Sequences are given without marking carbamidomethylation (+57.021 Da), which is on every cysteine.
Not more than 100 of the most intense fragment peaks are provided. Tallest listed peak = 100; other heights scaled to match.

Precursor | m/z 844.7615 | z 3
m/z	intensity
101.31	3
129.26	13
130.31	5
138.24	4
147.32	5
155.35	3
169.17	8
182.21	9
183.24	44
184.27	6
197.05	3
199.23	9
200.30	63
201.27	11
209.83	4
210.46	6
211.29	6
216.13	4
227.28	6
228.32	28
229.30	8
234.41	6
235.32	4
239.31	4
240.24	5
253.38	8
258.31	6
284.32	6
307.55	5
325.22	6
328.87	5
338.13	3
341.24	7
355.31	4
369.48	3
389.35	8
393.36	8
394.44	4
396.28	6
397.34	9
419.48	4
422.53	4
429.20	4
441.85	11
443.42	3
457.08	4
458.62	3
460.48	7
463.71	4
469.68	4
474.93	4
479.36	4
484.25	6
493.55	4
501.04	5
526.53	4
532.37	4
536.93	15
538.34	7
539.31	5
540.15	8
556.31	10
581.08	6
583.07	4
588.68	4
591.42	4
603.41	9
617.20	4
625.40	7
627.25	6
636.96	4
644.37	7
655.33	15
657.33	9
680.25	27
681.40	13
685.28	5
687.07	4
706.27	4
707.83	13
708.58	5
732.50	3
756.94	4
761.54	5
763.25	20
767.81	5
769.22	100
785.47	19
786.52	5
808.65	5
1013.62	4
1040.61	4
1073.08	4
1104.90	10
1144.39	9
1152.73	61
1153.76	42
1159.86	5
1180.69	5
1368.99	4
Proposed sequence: QVPEGGSQVQEVLEDQKPVSYSK as its M+1 isotope (fairly confident)
Elemental formula: C109H175N29O40
Intensity explained: 30%
Taxon: Mus musculus
Neutral mass: 2531.263 Da (M+1 peak)
What each peak is: y(1) (147.32), y(3) (397.34), y(3)^2 (199.23), y(4) (484.25), y(6) (680.25), y(7) (808.65), y(10) (1180.69), y(13)^2 (761.54), y(21)^2 (1152.73), b(2) (228.32), b(3) (325.22), b(7) (655.33), b(9)^2 (441.85), y(1)-18 (129.26), a(2) (200.30), y(6) iso1 (681.40)

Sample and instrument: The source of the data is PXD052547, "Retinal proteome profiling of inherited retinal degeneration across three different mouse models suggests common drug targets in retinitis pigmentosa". The sample material stems from Mus musculus. Sample conditions: material: retina; genotype: RhoP23H/WT heterozygous; health: retinitis pigmentosa model (autosomal dominant). Proteolytic enzyme: trypsin. MS2 spectra: HCD, acquired on Orbitrap Fusion Lumos. MS2 resolution: low (0.5 m/z tolerance).